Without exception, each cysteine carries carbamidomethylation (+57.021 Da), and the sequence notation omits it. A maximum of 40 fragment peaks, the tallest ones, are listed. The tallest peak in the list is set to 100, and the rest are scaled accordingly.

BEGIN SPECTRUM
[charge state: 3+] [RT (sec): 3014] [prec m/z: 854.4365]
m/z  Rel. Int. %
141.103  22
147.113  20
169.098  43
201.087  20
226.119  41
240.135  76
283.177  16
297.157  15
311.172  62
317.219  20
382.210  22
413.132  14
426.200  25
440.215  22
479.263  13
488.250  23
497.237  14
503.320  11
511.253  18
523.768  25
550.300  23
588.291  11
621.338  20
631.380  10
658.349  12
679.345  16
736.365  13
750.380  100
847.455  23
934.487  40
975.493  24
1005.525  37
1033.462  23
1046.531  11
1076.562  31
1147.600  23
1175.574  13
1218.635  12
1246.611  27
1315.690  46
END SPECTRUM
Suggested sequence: APAAPAAAEPQAEAPAAAASSEQSVAVK, 0.98
Molecular formula: C109H177N31O40; Monoisotopic mass: 2560.2769 Da; Explained intensity: 86%; Bond coverage: 21 of 27; Peptide ends: one end was not made by the enzyme
Assigned peaks:
mz,ion
141.10,a2
147.11,y1
169.10,b2
201.09,internal AE
226.12,internal PQ
240.14,b3
283.18,a4
297.16,internal PQA
311.17,b4
317.22,y3
382.21,internal PAAAA
426.20,internal AEPQ
440.22,internal PAAAE
479.26,b6
497.24,internal PQAEA
503.32,y5
550.30,b7
621.34,b8
631.38,y6
658.35,y14++
750.38,b9
847.46,y8
934.49,y9
975.49,b11
1005.53,y10
1046.53,b12
1076.56,y11
1147.60,y12
1175.57,b13
1218.64,y13
1246.61,b14
1315.69,y14

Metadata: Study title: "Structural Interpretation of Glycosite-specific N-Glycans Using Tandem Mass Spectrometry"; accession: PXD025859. Cleavage enzyme: trypsin. Mass spectrometer Orbitrap Fusion Lumos, fragmentation HCD.